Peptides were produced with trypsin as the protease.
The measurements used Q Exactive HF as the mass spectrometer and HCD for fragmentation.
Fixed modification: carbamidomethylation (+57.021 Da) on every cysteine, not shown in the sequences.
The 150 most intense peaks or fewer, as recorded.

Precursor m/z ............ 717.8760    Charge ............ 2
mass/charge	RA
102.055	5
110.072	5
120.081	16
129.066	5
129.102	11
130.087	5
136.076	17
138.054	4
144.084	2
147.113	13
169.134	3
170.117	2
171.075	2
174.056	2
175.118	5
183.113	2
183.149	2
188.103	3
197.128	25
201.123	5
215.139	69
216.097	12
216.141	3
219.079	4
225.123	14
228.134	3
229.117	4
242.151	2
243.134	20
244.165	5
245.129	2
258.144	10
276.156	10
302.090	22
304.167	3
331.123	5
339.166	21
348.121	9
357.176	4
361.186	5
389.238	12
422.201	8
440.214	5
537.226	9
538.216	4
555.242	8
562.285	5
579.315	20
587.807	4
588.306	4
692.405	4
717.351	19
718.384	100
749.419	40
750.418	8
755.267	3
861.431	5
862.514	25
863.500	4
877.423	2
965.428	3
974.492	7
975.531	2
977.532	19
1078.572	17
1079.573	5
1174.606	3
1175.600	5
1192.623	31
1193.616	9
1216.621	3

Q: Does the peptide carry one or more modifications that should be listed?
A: Yes, it is modified: oxidation to kynurenine on W9.

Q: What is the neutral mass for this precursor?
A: Taking the proton mass 1.00728 off the m/z and then multiplying by 2 gives 1433.737 Da.

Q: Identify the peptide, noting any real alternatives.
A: EINTDLGLW(kyn)LEK [90%]

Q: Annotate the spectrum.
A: 102.06 is a1 | 129.10 is y1-H2O | 130.09 is y1-NH3 | 147.11 is y1 | 188.10 is NT-CO internal | 201.12 is DL-CO internal | 215.14 is a2 | 216.10 is NT internal | 216.14 is a2 isotope | 225.12 is b2-H2O | 228.13 is IN internal | 229.12 is DL internal | 243.13 is b2 | 258.14 is y2-H2O | 276.16 is y2 | 304.17 is LW(kyn) internal | 331.12 is NTD internal | 339.17 is b3-H2O | 357.18 is b3 | 361.19 is GLW(kyn) internal | 389.24 is y3 | 440.21 is b4-H2O | 555.24 is b5-H2O | 562.29 is y4-NH3 | 579.32 is y4 | 587.81 is y10-H2O^2+ | 588.31 is y10-NH3^2+ | 692.41 is y5 | 749.42 is y6 | 750.42 is y6 isotope | 862.51 is y7 | 977.53 is y8 | 1078.57 is y9 | 1079.57 is y9 isotope | 1174.61 is y10-H2O | 1175.60 is y10-NH3 | 1192.62 is y10 | 1193.62 is y10 isotope

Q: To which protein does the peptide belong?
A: Protein NETWORKED 2D (NET2D, F4IJK1), residues 792 to 803; the same sequence is also encoded elsewhere (other genes: 3).

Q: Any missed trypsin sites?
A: Missed cleavages: none.

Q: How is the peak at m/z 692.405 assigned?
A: m/z 692.405 is y5: the last 5 residues (LWLEK), charge 1+.

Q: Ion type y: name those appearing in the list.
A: y1, y2, y3, y4, y5, y6, y7, y8, y9 and y10.